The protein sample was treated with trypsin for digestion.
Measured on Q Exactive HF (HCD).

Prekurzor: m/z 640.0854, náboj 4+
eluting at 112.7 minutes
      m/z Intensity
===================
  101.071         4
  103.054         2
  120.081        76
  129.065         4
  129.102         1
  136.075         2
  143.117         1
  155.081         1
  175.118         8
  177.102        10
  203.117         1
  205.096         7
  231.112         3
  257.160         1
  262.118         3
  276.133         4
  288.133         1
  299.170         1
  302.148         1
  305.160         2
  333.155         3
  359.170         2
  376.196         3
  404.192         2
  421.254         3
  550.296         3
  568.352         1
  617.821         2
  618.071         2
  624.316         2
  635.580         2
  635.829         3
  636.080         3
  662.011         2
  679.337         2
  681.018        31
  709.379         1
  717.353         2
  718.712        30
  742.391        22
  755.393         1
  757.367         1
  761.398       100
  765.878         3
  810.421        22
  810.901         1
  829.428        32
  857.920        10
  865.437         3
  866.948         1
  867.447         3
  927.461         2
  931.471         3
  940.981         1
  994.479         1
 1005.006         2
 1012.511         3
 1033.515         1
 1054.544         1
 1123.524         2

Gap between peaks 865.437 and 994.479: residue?
The two peaks differ by 129.042; this matches glutamate (E), residue mass 129.043.

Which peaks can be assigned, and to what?
a2: 101.071
F immonium: 120.081
b2: 129.065
int(PG): 155.081
y1: 175.118
int(GF-CO): 177.102
int(GF): 205.096
y2-NH3: 257.160
int(GFG): 262.118
b3: 276.133
int(GALG): 299.170
a4: 305.160
b4: 333.155
a5: 376.196
b5: 404.192
y3: 421.254
y4: 550.296
y16+++: 624.316
precursor-H2O++++: 635.580
precursor-NH3++++: 635.829
precursor-NH3++++ isotope: 636.080
y17+++: 662.011
y5: 679.337
y18+++: 681.018
b15-NH3++: 709.379
y12++: 717.353
y19+++: 718.712
y20+++: 742.391
y13-NH3++: 757.367
y21+++: 761.398
y13++: 765.878
y22+++: 810.421
y23+++: 829.428
y15++: 857.920
y7: 865.437
y16-NH3++: 927.461
b19-NH3++: 931.471
y8: 994.479
y18-NH3++: 1012.511
y9: 1123.524

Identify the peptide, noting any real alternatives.
#1 AGFGALGIRPSPPGREESVEEFVR, 99%

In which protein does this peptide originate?
Protoporphyrinogen oxidase 1, chloroplastic (PPOX1, P55826, Arabidopsis thaliana), residues 176 to 199; number of other genes with the same peptide: 1.

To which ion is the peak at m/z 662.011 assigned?
m/z 662.011: y17+++, the last 17 residues (IRPSPPGREESVEEFVR), charge 3+.